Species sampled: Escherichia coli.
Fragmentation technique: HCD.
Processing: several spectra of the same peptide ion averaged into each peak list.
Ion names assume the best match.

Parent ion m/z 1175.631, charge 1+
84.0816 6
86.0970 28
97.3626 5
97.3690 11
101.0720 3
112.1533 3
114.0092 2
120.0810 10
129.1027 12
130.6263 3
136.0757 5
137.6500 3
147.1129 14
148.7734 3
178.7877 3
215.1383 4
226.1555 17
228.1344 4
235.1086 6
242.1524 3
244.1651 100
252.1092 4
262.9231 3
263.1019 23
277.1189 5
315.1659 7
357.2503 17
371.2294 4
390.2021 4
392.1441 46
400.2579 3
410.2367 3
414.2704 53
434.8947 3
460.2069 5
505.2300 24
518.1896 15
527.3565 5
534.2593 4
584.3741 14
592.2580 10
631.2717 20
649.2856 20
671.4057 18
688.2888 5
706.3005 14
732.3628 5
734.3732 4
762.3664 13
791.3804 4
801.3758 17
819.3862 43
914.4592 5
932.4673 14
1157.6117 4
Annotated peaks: 147.1129 (y1) | 244.1651 (y2) | 357.2503 (y3) | 414.2704 (y4) | 527.3565 (y5) | 584.3741 (y6) | 671.4057 (y7) | 263.1019 (b2) | 392.1441 (b3) | 505.2300 (b4) | 592.2580 (b5) | 649.2856 (b6) | 762.3664 (b7) | 819.3862 (b8) | 932.4673 (b9) | 129.1027 (y1-H2O) | 226.1555 (y2-H2O) | 631.2717 (b6-H2O) | 801.3758 (b8-H2O) | 914.4592 (b9-H2O) | 235.1086 (a2) | 734.3732 (a7) | 1157.6117 (p-H2O) | 228.1344 (int GIG) | 277.1189 (int FE) | 315.1659 (int SGIG) | 371.2294 (int LSGI) | 390.2021 (int FEL) | 84.0816 (imm K-NH3) | 86.0970 (imm L/I) | 120.0810 (imm F)
Candidate peptides:
  DFELSGIGLPK [high]
Formula: C54H86N12O17
Share of listed intensity explained: 83%
Bonds covered: 9 of 10
Protein match: Oligopeptidase A (prlC, P27298)
Organism: Escherichia coli
Order not fixed by the main ion series: D1-F2